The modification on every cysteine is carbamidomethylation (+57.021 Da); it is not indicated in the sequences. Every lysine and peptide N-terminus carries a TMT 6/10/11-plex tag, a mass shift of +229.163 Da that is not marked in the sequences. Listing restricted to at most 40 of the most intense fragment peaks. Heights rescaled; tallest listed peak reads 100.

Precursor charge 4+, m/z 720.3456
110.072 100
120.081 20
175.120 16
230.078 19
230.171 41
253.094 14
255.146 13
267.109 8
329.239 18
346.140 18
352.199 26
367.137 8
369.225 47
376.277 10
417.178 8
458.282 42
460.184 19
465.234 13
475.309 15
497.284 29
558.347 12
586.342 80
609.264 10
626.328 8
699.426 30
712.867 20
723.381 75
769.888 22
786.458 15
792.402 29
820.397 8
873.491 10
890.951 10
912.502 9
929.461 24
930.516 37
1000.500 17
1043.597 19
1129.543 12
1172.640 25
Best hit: VEQLSSGLEHDNLEAHS(+79.97)PEQPPR
Assignment confidence: firm, 99%
Runners-up: none in contention
Formula: C116[13C]4H190N34[15N]O45P
Calculated mass: 2877.3497 Da
Share of listed intensity explained: 89%
Protein: Pyridoxal-dependent decarboxylase domain-containing protein 1 (Pdxdc1, Q99K01)
Organism: Mus musculus
Measured neutral mass: 2877.353 Da
Explained peaks: Imm-H (110.072); b3+ (586.342); y6+ (723.381); y3+ (369.225); b2+ (458.282); intact tag (230.171); b7+ (930.516); b4+ (699.426); y4+ (497.284); y7-H3PO4+ (792.402); y3-NH3+ (352.199); b9+ (1172.640); y8-H3PO4+ (929.461); b12++ (769.888); b11++ (712.867); internal DN (230.078); b8+ (1043.597); b1+ (329.239); y9-H3PO4+ (1000.500); y1+ (175.120); b5+ (786.458); internal HD (253.094); y8-H3PO4++ (465.234); y2-NH3+ (255.146); y10-H3PO4+ (1129.543); a3+ (558.347); b6+ (873.491); b14++ (890.951); b7-H2O+ (912.502); internal EH (267.109); y5+ (626.328); internal HDN (367.137)

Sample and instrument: The specimen is from Mus musculus. Recorded for this sample: strain: C57BL/6J; material: pancreatic islets.